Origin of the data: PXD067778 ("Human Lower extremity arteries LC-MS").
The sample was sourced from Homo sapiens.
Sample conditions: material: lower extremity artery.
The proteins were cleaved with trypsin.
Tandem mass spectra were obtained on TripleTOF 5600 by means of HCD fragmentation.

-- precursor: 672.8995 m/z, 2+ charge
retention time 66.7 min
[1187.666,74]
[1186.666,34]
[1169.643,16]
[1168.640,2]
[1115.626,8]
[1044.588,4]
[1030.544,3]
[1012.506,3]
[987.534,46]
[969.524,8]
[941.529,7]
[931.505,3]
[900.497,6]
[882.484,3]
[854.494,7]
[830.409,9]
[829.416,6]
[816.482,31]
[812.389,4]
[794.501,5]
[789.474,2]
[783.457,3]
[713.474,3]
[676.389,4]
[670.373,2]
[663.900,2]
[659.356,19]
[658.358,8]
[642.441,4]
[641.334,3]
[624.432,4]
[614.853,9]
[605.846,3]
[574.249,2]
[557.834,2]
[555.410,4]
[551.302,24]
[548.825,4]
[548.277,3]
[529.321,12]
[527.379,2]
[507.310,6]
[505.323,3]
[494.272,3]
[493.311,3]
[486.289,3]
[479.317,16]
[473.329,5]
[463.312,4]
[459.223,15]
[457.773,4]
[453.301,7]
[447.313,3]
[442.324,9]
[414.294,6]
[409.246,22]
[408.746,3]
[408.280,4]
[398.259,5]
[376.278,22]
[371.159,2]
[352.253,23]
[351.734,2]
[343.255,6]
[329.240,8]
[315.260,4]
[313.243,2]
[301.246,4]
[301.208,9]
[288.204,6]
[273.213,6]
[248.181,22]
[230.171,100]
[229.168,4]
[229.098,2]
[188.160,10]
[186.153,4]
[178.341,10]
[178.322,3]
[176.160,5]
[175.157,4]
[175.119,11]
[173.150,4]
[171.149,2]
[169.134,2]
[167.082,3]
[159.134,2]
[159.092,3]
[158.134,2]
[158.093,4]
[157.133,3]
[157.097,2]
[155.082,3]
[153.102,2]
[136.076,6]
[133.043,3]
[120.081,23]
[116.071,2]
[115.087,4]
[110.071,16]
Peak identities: none made
Candidate: none found